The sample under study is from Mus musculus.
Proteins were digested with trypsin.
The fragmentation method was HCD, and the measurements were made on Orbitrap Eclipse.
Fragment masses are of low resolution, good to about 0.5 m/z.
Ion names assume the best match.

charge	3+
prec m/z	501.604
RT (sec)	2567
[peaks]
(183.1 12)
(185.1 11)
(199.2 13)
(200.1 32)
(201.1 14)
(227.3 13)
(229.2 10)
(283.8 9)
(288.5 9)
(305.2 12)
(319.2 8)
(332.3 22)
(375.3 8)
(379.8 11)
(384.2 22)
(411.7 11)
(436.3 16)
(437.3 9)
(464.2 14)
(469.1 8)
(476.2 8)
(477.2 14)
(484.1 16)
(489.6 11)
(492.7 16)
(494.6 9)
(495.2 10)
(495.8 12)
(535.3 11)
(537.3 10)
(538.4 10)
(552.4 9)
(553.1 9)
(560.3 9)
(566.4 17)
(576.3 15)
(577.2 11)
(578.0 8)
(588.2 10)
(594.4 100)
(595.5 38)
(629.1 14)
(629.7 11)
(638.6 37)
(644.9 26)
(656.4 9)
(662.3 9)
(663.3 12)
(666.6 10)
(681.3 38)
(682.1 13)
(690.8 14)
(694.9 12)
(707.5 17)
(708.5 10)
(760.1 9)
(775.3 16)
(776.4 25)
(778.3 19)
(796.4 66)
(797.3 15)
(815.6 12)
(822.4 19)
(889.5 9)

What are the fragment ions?
- y3, 305.2
- y4, 436.3
- y5, 537.3
- y7, 681.3
- y8, 796.4
- y11^2, 560.3
- y12^2, 638.6
- y13^2, 694.9
- b3, 384.2
- b6, 707.5
- b7, 822.4
- b7^2, 411.7
- a2, 200.1
- y6-H2O or b5-H2O, 576.3
- y6 or b5, 594.4
- precursor-H2O^3, 495.8
- y7+i, 682.1
- b6+i, 708.5
- y8+i, 797.3

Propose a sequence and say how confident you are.
NLRPLLDSGTMGTK, firm, 99%

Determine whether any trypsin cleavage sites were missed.
It has none.

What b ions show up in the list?
b3, b6 and b7.

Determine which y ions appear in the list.
y3, y4, y5, y7, y8, y11, y12 and y13.